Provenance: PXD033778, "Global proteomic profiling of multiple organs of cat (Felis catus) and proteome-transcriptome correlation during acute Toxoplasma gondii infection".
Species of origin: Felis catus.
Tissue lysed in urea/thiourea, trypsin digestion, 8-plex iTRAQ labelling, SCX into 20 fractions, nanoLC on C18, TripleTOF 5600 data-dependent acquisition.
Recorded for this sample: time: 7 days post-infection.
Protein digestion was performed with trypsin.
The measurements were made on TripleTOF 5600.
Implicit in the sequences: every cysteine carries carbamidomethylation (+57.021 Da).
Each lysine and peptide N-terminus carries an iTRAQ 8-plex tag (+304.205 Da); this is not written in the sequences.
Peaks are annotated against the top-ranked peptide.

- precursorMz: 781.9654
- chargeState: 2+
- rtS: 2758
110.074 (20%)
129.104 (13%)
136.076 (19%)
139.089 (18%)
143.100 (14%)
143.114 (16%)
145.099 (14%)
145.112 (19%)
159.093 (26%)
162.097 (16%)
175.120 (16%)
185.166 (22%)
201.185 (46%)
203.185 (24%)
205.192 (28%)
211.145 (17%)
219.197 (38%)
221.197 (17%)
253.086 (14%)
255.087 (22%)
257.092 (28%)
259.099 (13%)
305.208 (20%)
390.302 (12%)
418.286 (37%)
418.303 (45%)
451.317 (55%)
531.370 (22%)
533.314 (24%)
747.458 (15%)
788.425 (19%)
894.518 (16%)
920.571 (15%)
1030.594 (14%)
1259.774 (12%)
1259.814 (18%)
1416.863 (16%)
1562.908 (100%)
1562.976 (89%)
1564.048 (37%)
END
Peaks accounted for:
* 451.317 = y1
* 418.303 = b1
* 533.314 = b2
* 894.518 = b5
* 747.458 = b4
* 390.302 = a1
Proposed sequence: LDTIFFAK
Conf.: almost certain, 98%
Elemental formula: C61[13C]14H119N15[15N]2O18 | Monoisotopic mass: 1561.9329 Da | Matched intensity: 16% | Bond coverage: 5 of 7 | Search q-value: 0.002 | Protein: Ubiquitin carboxyl-terminal hydrolase (UCHL5, A0ABI7Y4R4) | Residues: 86-93 | Organism: Felis catus | Neutral mass: 1561.916 Da | Residues whose order the peaks leave open: T3-I4, F6-A7